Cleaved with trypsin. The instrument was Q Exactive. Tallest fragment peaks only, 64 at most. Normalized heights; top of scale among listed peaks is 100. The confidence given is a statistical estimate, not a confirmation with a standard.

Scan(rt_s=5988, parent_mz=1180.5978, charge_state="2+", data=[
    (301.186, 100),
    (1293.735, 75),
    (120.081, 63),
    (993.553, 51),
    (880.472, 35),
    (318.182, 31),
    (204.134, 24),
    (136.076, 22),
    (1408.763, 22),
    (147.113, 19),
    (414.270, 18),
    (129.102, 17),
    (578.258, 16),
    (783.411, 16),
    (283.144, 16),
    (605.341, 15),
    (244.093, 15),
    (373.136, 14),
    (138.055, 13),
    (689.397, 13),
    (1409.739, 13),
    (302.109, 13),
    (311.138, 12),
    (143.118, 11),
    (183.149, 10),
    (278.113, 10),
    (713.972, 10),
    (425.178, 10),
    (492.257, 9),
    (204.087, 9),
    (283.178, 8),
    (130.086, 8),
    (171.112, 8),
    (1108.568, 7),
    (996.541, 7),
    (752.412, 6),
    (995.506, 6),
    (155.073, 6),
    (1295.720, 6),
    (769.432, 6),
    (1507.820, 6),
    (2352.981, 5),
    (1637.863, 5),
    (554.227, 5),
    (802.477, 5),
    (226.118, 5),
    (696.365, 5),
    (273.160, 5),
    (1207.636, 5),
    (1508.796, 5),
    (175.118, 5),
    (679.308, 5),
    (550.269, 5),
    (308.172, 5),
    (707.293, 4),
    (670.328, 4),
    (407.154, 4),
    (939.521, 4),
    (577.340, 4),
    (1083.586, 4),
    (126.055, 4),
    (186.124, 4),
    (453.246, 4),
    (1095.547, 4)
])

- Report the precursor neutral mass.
  That works out to 2359.181 Da: (m/z − 1.00728) × 2.

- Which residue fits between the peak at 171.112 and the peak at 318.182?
  Measured gap 147.070 versus residue mass 147.068: a match to phenylalanine (F).

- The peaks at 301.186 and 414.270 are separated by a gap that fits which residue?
  They sit 113.084 apart, and that matches leucine or isoleucine (L/I) (residue mass 113.084).

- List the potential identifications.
  GIFYNEEVDPLSGHLFQLPGK
Posterior probability: 99%
Other contenders: n/a

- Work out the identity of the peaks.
  120.081 -> Imm-F; 129.102 -> y1-H2O; 130.086 -> y1-NH3; 136.076 -> Imm-Y; 143.118 -> a2; 147.113 -> y1; 171.112 -> b2; 186.124 -> y2-H2O; 204.134 -> y2; 244.093 -> NE internal; 278.113 -> YN internal; 283.144 -> FY-CO internal; 283.178 -> y3-H2O; 301.186 -> y3; 308.172 -> GHL internal; 311.138 -> FY internal; 318.182 -> b3; 373.136 -> NEE internal; 407.154 -> YNE internal; 414.270 -> y4; 425.178 -> FYN internal; 492.257 -> PLSGH internal; 554.227 -> FYNE internal; 578.258 -> b5-NH3; 605.341 -> PLSGHL internal; 689.397 -> y6; 696.365 -> y13-NH3++; 707.293 -> b6-NH3; 802.477 -> y7; 1083.586 -> y10; 1095.547 -> y19++; 1293.735 -> y12; 1408.763 -> y13; 1507.820 -> y14

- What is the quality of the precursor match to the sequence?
  Calculation gives m/z 1180.5997, hence an error of -1.6 ppm.

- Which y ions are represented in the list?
  y1, y2, y3, y4, y6, y7, y10, y12, y13, y14 and y19.